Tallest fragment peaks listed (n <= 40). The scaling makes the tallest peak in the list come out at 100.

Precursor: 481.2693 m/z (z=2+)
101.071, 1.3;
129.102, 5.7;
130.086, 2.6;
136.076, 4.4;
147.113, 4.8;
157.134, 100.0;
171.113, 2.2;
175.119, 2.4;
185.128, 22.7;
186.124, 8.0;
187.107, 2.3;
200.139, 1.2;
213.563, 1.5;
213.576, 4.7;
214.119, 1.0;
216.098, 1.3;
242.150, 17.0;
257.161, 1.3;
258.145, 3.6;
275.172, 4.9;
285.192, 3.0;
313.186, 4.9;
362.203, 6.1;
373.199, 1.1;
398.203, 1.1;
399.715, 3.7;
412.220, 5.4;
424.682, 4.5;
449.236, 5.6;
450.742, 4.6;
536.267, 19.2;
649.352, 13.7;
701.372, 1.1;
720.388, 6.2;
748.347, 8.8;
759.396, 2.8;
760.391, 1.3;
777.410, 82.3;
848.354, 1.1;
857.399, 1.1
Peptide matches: {"AIGALSSSQK": "confident, 99%"}
Modified residues: none; Chemical formula: C40H72N12O15; Theoretical neutral mass: 960.5240 Da; Precursor error: +0.0 ppm; Measured neutral mass: 960.524 Da
Ions assigned:
157.134,a2
777.410,y8
185.128,b2
536.267,y5
242.150,b3
649.352,y6
720.388,y7
362.203,y3
129.102,y1-H2O
449.236,y4
275.172,y2
313.186,b4
147.113,y1
258.145,y2-NH3
285.192,a4
759.396,y8-H2O
130.086,y1-NH3
171.113,internal-IG
257.161,y2-H2O
760.391,y8-NH3
101.071,immonium Q
216.098,internal-SQ

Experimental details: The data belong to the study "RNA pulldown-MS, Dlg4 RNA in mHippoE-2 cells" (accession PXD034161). Sample origin: Mus musculus. Experimental condition: strain: mHippoE-2; material: hippocampal cell line lysate; extract: RNA pulldown, streptavidin-agarose, biotin elution. Proteolysis: trypsin. Tandem mass spectra were obtained on Q Exactive HF.